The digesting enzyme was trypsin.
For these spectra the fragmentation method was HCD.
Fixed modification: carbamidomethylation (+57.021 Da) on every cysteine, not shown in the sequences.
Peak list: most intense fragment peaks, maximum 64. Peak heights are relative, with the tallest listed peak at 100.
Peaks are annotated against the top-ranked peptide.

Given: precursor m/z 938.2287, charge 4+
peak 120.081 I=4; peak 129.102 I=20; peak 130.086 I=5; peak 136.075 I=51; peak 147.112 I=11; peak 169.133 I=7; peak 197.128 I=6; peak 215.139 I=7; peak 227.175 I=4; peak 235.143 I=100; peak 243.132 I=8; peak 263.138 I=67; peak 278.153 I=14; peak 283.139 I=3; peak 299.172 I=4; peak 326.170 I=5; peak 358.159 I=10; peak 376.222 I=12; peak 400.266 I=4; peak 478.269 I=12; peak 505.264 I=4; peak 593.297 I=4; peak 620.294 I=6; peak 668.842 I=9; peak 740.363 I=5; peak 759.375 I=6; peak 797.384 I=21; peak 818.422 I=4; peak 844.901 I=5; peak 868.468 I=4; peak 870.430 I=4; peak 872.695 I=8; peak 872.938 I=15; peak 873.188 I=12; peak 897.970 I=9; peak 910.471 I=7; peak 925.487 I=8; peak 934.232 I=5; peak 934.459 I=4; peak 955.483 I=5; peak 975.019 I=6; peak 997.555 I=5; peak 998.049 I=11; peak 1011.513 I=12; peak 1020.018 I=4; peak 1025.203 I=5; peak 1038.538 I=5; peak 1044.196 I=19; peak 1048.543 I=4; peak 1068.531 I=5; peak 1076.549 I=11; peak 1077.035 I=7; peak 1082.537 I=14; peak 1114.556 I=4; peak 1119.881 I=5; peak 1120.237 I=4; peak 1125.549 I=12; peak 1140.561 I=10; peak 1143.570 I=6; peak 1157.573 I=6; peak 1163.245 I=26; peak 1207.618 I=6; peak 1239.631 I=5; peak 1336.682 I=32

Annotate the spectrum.
147.112 y_1+ +K
278.153 y_2+ +M
478.269 y_4+ +SI
593.297 y_5+ +D
740.363 y_6+ +F
797.384 y_7+ +G
910.471 y_8+ +I
1011.513 y_9+ +T
1140.561 y_10+ +E
1239.631 y_11+ +V
1336.682 y_12+ +P
668.842 y_12++
818.422 y_15++ +GNK
925.487 y_17++ +TI
975.019 y_18++ +V
868.468 y_23+++
1025.203 y_27+++
1044.196 y_28+++ +G
1082.537 y_29+++ +D
1125.549 y_30+++ +E
1163.245 y_31+++ +L
872.695 y_31++++
263.138 b_2+ +YV
376.222 b_3+ +L
505.264 b_4+ +E
620.294 b_5+ +D
844.901 b_14++
1143.570 b_20++
1207.618 b_21++ +K
129.102 y_1-H2O+
130.086 y_1-NH3+
235.143 a_2+
169.133 int. PV-CO
197.128 int. PV
215.139 int. TI
243.132 int. LE
326.170 int. PVE
358.159 int. LED
120.081 immonium F
136.075 immonium Y
872.938 y_31++++ 13C
873.188 y_31++++ 13C2

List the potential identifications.
YVLEDGPEEDRKEQIVTIGNKPVETIGFDSIMK [high, 99%]